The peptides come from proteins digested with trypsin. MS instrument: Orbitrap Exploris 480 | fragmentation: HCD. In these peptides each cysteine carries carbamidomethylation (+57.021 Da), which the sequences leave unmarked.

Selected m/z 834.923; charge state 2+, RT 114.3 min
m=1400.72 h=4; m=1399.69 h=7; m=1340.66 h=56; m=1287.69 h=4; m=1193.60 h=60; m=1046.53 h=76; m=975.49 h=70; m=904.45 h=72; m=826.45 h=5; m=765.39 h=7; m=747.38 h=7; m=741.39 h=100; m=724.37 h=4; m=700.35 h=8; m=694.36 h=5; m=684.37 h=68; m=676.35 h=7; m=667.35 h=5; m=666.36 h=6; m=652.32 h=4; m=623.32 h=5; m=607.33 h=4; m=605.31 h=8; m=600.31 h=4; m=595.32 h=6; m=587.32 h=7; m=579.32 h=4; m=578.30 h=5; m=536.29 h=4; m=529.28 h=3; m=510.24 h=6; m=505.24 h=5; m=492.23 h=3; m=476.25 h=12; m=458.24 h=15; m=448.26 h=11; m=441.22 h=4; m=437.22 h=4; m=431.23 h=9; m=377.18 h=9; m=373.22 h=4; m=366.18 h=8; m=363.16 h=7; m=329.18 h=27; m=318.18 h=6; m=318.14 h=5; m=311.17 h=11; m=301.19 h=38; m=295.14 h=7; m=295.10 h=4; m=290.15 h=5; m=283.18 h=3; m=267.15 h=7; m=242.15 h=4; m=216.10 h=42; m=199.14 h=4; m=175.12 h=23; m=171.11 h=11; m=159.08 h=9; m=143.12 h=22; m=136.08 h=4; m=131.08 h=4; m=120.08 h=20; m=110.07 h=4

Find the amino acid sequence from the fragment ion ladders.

The precursor, m/z 834.923 with charge state 2+, has neutral mass 1667.831 Da.

y ions read from the C-terminal end; the starting point is water plus a proton (19.018):
y1 175.12: +156.10 = R
y2 290.15: +115.03 = D
y3 377.18: +87.03 = S
y5 587.32: +210.14 = a gap that may be L/I + P (this step gives no order)
y6 684.37: +97.05 = P
y7 741.39: +57.02 = G
y8 904.45: +163.06 = Y
y9 975.49: +71.04 = A
y10 1046.53: +71.04 = A
y11 1193.60: +147.07 = F
y12 1340.66: +147.06 = F
Delta (MH+ - last y): 328.18 = residues not identified by this step

Take a proton (1.007) as the start and read the b series from the N-terminus:
b2 159.08: +158.07 = a gap that may be A + S, or G + T (this step gives no order)
b3 216.10: +57.02 = G
b4 329.18: +113.08 = L/I
b5 476.25: +147.07 = F
b6 623.32: +147.07 = F
b7 694.36: +71.04 = A
b8 765.39: +71.03 = A

What the steps support is [158.07]GLFFAAYGP[210.14]SDR; they leave the rest open. L is written for L/I.

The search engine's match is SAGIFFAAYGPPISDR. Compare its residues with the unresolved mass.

158.07 Da is SA, whose residues add up to 158.069.
210.14 Da is PI, whose residues add up to 210.137.
Calculated mass 1667.831 Da; observed 1667.831 Da.

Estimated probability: 99%
Peak annotations:
Imm-F	120.08
a2	131.08
Imm-Y	136.08
int GI-CO	143.12
b2	159.08
int GI	171.11
y1	175.12
b3	216.10
int AGI	242.15
int FF-CO	267.15
y2	290.15
int FF	295.14
a4	301.19
b4-H2O	311.17
b4	329.18
int FFA	366.18
y3	377.18
a5	448.26
b5-H2O	458.24
b5	476.25
y5	587.32
a6	595.32
b6-H2O	605.31
b6	623.32
y6-H2O	666.36
b7-H2O	676.35
y6	684.37
b7	694.36
y7	741.39
b8-H2O	747.38
b8	765.39
y8	904.45
y9	975.49
y10	1046.53
y11	1193.60
y12	1340.66